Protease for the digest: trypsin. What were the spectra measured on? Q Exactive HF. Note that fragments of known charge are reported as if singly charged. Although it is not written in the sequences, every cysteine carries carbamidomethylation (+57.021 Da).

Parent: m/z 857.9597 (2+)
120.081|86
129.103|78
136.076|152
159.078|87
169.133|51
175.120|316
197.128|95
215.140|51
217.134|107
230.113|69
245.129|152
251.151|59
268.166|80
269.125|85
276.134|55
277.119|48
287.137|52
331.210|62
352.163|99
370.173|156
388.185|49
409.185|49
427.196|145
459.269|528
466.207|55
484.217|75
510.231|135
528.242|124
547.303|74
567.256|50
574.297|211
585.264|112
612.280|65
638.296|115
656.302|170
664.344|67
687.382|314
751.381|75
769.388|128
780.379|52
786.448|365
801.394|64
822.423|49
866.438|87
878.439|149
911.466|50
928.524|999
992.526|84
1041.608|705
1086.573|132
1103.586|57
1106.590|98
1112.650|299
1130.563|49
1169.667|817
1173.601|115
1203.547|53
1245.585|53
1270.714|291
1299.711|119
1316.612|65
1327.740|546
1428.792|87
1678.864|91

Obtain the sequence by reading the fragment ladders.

Taking the precursor at m/z 857.9597 with its charge of 2+, we get a neutral mass of 1713.905 Da.

Stepping through the y ions from the C-terminus, beginning from water plus a proton (19.018):
y1 175.120: +156.102 = R
y? 331.210: +156.090 = a gap that may be R, or G + V (this step gives no order)
y? 459.269: +128.059 = Q
y? 574.297: +115.028 = D
y? 687.382: +113.085 = L/I
y? 786.448: +99.066 = V
y? 928.524: +142.076 = a mass that would fit A + A
y? 1041.608: +113.084 = L/I
y? 1112.650: +71.042 = A
y? 1169.667: +57.017 = G
y? 1270.714: +101.047 = T
y? 1327.740: +57.026 = G
y? 1428.792: +101.052 = T
Going from the last y ion to the whole peptide (MH+): 286.12 = an open gap

The b ladder begins at 1.007 (a proton) and is read from the N-terminus:
b? 230.113: +229.106 = a gap that may be Q + T (this step gives no order)
b? 287.137: +57.024 = G
b? 388.185: +101.048 = T

Partial sequence: <229.106>GTGTGAL<142.076>VLDQ<156.090>R. L stands for leucine or isoleucine, which have the same mass.

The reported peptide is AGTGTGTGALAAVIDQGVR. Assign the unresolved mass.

229.106 = AGT (calculated 229.106)
142.076 = AA (calculated 142.074)
156.090 = GV (calculated 156.090)
The peptide's calculated mass is 1713.901 Da.

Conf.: 99%
Peaks accounted for: 175.120: y1, 331.210: y3, 459.269: y4, 574.297: y5, 687.382: y6, 786.448: y7, 928.524: y9, 1041.608: y10, 1112.650: y11, 1169.667: y12, 1270.714: y13, 1327.740: y14, 1428.792: y15, 230.113: b3, 287.137: b4, 388.185: b5, 269.125: b4-H2O, 370.173: b5-H2O, 427.196: b6-H2O, 528.242: b7-H2O, 585.264: b8-H2O, 656.302: b9-H2O, 769.388: b10-H2O, 911.466: b12-H2O, 159.078: internal GT